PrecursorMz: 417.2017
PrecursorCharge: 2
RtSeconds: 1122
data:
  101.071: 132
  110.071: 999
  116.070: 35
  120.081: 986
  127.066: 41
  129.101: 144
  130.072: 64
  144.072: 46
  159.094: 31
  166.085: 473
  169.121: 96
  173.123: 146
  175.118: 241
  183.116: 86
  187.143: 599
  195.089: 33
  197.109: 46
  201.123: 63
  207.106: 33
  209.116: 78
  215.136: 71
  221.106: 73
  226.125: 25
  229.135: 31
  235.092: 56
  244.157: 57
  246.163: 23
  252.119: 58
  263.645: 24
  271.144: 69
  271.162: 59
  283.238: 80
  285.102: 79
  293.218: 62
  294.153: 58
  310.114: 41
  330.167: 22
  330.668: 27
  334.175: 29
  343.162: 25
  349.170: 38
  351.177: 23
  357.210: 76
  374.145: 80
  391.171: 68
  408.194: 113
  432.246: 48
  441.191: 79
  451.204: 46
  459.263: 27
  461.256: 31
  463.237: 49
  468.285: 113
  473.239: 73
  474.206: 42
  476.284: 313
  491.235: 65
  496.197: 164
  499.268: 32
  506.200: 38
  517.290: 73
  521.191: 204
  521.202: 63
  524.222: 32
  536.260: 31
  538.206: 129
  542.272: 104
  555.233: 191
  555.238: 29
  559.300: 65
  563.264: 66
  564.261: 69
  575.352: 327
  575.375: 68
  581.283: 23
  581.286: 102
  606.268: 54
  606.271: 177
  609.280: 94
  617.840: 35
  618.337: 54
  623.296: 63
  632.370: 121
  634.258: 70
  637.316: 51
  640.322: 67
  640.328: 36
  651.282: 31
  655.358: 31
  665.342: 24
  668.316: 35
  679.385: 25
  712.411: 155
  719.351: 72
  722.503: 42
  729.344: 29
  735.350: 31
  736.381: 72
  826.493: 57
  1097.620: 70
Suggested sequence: NGVHM[Oxidation]IF
Match confidence: fairly confident
Other possibilities: -
Molecular formula: C37H56N10O10S | Calculated mass: 832.3902 Da | Precursor error: -1.6 ppm | Bond coverage: 5 of 6 | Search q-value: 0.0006 | Precursor neutral mass: 832.389 Da | Termini: one end was not made by the enzyme | Order not fixed by the main ion series: G2-V3
Peaks accounted for: imm. H at 110.071, imm. F at 120.081, y1 at 166.085, b3 at 271.144, internal-GVH at 294.153, b4-NH3 at 391.171, b4 at 408.194, internal-GVHM[Oxidation] at 441.191, b5-CH4SO at 491.235, y4-CH4SO at 499.268, b5-NH3 at 538.206, b5 at 555.233, y4 at 563.264, a6 at 640.322, b6-NH3 at 651.282, y6-CH4SO at 655.358, b6 at 668.316, y6 at 719.351

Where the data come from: Proteins were proteolysed with trypsin.